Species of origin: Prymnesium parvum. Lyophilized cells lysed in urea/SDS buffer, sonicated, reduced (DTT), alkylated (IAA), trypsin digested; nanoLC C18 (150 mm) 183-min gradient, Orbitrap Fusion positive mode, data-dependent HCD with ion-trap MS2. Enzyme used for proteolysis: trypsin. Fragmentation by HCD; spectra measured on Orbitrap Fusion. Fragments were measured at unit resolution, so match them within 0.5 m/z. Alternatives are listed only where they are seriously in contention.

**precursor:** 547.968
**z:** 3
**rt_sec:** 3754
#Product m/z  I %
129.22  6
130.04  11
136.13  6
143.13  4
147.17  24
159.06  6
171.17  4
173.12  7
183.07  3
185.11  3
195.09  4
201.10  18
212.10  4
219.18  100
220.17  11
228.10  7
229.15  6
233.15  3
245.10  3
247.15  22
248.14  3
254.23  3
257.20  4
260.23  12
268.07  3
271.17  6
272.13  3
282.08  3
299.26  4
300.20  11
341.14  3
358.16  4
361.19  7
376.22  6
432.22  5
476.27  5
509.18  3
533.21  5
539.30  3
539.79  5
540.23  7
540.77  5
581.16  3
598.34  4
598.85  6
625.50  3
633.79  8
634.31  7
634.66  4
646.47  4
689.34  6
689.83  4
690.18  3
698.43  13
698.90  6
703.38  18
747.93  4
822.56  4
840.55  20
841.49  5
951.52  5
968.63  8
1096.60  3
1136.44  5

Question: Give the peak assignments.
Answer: {"y1-NH3": 130.04, "y1": 147.17, "a2": 219.18, "b2": 247.15, "y2": 260.23, "b3-H2O": 358.16, "y3": 361.19, "b3": 376.22, "y4": 432.22, "y11^2": 598.34, "y12^2": 633.79, "y6": 646.47, "y13^2": 698.43, "y7": 703.38, "y14^2": 747.93, "y8": 840.55, "y8+i": 841.49, "y9-NH3": 951.52, "y9": 968.63, "y10": 1096.60}

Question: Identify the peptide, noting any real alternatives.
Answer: FVEAVQQHGLTATLK
Est. probability: 99%